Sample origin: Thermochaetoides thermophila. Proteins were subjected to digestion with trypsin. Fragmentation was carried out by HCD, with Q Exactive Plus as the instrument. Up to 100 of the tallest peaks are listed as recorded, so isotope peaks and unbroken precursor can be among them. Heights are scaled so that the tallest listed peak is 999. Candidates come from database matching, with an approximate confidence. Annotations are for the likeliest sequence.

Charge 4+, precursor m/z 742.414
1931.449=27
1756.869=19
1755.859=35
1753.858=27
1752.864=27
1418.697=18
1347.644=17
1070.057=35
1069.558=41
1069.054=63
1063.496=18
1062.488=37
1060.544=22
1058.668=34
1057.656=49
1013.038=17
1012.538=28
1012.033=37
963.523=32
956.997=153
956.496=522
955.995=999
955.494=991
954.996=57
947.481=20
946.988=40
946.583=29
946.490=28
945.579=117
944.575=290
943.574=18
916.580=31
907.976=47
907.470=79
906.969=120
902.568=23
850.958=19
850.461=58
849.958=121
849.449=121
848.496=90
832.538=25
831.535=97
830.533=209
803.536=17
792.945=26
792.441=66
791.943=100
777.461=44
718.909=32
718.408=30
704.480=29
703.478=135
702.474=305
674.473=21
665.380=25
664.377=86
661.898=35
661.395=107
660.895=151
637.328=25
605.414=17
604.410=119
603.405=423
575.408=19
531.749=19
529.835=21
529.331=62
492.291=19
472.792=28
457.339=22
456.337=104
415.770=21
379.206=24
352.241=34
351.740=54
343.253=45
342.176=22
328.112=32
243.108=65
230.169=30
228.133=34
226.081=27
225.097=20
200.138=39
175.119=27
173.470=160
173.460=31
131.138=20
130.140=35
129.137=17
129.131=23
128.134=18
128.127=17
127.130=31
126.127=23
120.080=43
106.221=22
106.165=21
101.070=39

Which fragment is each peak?
175.12	y1
379.21	y3
492.29	y4
664.38	y6
777.46	y7
848.50	y8
963.52	y9
660.90	y10++
718.41	y11++
791.94	y12++
849.45	y13++
906.97	y14++
955.49	y15++
637.33	y15+++
1012.03	y16++
1069.05	y17++
343.25	b1
456.34	b2
603.41	b3
702.47	b4
830.53	b5
944.58	b6
1057.66	b7
946.49	y9-NH3
946.99	y15-NH3++
1060.54	y17-NH3++
575.41	a3
916.58	a6
200.14	internal VQ-CO
228.13	internal VQ
243.11	internal QN
328.11	internal PDD
342.18	internal VQN
101.07	imm. Q
120.08	imm. F
230.17	cleaved tag
126.13	reporter
127.13	reporter
128.13	reporter
128.13	reporter
129.13	reporter
129.14	reporter
130.14	reporter
131.14	reporter
457.34	b2 13C
604.41	b3 13C
605.41	b3 13C2
661.40	y10++ 13C
661.90	y10++ 13C2
665.38	y6 13C
703.48	b4 13C
704.48	b4 13C2
718.91	y11++ 13C
792.44	y12++ 13C
792.95	y12++ 13C2
831.54	b5 13C
832.54	b5 13C2
849.96	y13++ 13C
850.46	y13++ 13C2
850.96	y13++ 13C3
907.47	y14++ 13C
907.98	y14++ 13C2
945.58	b6 13C
946.58	b6 13C2
947.48	y15-NH3++ 13C
956.00	y15++ 13C
956.50	y15++ 13C2
957.00	y15++ 13C3
1012.54	y16++ 13C
1013.04	y16++ 13C2
1058.67	b7 13C
1069.56	y17++ 13C
1070.06	y17++ 13C2

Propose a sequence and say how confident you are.
(tmt)-ILFVQNLPDDFDK(tmt)DALTAIFGR
Conf.: 0.99
Other candidates: -

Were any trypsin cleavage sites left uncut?
The number of missed sites is 1: after K13.